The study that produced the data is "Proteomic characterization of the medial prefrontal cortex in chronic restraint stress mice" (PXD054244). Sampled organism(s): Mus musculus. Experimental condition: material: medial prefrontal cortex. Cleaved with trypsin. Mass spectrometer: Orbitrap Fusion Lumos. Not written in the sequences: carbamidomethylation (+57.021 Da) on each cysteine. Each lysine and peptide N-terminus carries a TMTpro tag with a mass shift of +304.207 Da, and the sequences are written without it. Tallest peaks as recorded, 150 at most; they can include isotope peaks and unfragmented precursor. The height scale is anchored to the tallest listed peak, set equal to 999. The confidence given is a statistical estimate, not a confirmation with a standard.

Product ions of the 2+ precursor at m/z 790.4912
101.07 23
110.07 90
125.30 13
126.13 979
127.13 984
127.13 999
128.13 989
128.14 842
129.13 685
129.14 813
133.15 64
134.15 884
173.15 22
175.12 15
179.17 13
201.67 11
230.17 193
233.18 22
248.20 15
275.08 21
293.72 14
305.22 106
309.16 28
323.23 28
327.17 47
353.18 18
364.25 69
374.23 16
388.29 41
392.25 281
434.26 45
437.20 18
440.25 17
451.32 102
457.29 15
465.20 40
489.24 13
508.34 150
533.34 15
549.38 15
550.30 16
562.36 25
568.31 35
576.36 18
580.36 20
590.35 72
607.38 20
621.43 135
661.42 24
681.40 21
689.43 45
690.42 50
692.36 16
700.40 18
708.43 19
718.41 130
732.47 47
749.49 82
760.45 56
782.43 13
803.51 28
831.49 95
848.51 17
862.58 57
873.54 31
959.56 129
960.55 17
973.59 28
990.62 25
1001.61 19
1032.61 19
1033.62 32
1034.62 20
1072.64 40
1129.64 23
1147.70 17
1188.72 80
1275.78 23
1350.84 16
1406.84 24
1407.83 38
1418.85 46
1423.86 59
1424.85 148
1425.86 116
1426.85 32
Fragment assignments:
451.32: y1 +K
508.34: y2 +G
621.43: y3 +L
749.49: y4 +Q
862.58: y5 +L
990.62: y6 +Q
1188.72: y8 +PT
392.25: b1 +S
590.35: b3 +PT
718.41: b4 +Q
831.49: b5 +L
959.56: b6 +Q
1072.64: b7 +L
1129.64: b8 +G
732.47: y4-NH3
973.59: y6-NH3
700.40: b4-H2O
364.25: a1
562.36: a3
309.16: internal-PTQ-H2O
327.17: internal-PTQ
568.31: internal-PTQLQ
681.40: internal-PTQLQL
101.07: imm Q
305.22: whole tag
126.13: tag reporter
127.13: tag reporter
127.13: tag reporter
128.13: tag reporter
128.14: tag reporter
129.13: tag reporter
129.14: tag reporter
133.15: tag reporter
134.15: tag reporter
Interpretation: SPTQLQLGK (prob. 0.99)
PTMs: only the fixed ones
Elemental formula: C58[13C]14H124N14[15N]4O20
Calculated monoisotopic mass: 1578.9590 Da
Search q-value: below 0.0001
Protein: Rho GTPase-activating protein 32 (Arhgap32, Q811P8)
Residues: 952-960
Taxon: Mus musculus
Order taken from the database: P2-T3
Probable second peptide in the scan: EVGVALQEK/2 at m/z 790.98, with y3 708.43, b5 760.45, b6 873.54, y8 1147.70